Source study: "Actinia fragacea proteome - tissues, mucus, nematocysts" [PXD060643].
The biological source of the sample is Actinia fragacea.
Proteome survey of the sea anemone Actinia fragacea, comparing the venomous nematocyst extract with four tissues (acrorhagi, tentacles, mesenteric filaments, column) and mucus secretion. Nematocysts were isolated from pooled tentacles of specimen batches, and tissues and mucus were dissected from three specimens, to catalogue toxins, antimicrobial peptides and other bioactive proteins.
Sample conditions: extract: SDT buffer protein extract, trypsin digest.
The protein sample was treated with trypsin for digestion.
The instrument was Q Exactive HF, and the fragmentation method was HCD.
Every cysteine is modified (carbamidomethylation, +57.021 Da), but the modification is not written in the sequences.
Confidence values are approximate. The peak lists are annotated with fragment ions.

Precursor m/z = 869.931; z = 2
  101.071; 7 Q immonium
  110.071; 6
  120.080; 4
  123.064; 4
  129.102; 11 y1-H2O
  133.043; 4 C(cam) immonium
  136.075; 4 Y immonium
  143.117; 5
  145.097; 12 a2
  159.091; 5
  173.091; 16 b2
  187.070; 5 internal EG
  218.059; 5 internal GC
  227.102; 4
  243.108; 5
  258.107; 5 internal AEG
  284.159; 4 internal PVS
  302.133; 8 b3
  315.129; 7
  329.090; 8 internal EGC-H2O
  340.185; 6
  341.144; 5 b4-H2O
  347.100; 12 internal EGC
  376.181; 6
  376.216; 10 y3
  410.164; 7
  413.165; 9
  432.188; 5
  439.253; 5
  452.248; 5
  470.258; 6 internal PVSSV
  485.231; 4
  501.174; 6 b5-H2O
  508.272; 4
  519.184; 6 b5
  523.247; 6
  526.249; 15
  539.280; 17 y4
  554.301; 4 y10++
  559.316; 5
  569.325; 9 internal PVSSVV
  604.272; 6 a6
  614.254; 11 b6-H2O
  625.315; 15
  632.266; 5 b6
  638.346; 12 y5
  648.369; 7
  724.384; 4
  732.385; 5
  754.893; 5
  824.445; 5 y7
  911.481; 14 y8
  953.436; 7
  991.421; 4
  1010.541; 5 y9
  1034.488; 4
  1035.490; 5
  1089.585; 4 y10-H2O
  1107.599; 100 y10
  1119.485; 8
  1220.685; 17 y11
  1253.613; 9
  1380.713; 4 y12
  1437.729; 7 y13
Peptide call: TAEGCIPVSSVVYTQK
Match probability: 99%
Modified residues: only the fixed ones | Explained intensity: 65% | Backbone bonds with an ion: 11 of 15 | Protein match: Mammalian ependymin-related protein 1-like (LOC116299581, A0A6P8I695) | Specificity: one end was not made by the enzyme | Order not shown by the fragments: T1-A2, S10-V11, T14-K16